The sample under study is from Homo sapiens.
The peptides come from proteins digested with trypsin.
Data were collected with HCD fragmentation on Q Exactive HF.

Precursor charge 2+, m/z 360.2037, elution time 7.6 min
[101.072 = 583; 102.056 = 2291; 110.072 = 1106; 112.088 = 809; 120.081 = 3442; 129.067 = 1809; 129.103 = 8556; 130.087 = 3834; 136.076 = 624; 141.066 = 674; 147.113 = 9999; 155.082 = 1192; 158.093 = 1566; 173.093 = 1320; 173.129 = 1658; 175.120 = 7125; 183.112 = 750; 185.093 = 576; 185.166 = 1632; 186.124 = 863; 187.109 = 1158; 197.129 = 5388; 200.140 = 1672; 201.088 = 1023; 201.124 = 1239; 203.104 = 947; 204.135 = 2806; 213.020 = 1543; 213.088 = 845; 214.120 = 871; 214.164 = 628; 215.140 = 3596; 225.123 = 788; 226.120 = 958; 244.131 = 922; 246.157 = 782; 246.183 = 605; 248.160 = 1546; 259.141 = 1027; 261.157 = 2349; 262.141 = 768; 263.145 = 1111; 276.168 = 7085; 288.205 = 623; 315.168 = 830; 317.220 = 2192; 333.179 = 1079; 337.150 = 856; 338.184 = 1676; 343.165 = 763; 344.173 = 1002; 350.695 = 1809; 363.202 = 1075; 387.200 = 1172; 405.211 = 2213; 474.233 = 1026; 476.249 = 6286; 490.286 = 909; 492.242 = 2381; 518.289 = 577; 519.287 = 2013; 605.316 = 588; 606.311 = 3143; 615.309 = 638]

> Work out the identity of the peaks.
y1 +K (147.113), y2 +G (204.135), y3 +E (333.179), y6 +SSV (606.311), b2 +IS (201.124), y1-H2O (129.103), y1-NH3 (130.087), y2-H2O (186.124), y2-NH3 (187.109), y3-H2O (315.168), b2-H2O (183.112), a2 (173.129), imm. E (102.056)

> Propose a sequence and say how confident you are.
ISSVEGK - 0.98

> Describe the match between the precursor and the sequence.
With a calculated m/z of 360.2003, the error comes to +9.3 ppm.

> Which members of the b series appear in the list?
b2.

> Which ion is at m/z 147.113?
m/z 147.113 = y1; the last residue (K), charge 1+.